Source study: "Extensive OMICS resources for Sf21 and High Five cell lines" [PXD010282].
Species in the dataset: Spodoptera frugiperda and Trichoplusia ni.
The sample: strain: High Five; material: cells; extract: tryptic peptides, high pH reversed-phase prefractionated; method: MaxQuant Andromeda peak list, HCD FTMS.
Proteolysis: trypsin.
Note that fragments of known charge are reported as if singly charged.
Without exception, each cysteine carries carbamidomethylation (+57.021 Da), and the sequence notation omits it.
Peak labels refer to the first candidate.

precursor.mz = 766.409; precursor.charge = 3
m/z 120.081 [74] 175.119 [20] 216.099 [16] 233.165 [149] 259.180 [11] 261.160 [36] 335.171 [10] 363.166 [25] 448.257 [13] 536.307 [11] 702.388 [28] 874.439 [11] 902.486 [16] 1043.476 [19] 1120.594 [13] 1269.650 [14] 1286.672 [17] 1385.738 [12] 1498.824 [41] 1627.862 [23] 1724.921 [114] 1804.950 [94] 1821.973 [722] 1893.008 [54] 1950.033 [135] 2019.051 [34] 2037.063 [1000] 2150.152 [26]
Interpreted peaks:
- y1 +R, 175.12
- y5, 702.39
- y7 +GD, 874.44
- y11, 1286.67
- y12 +V, 1385.74
- y13 +L, 1498.82
- y14 +E, 1627.86
- y15 +P, 1724.92
- y16 +P, 1821.97
- y17 +A, 1893.01
- y18 +G, 1950.03
- y19 +S, 2037.06
- y20 +I, 2150.15
- b2 +FI, 261.16
- y9-NH3, 1043.48
- y11-NH3, 1269.65
- y16-NH3, 1804.95
- y16-H2O²⁺, 902.49
- y19-H2O, 2019.05
- a2, 233.17
- internal-SGA, 216.10
- internal-PPELV, 536.31
- imm F, 120.08
Proposed sequence: FISGAPPELVLLGEGDRELER
Certainty: near certain
Close rivals: n/a
Elemental formula: C102H165N27O33
Calculated monoisotopic mass: 2296.2063 Da
Intensity explained: 97%
Cleavages seen: 13 of 20
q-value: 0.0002
Protein match: Selenoprotein M (LOC113504487, A0A7E5WPJ3)
Location: 60-80
Measured neutral mass: 2296.205 Da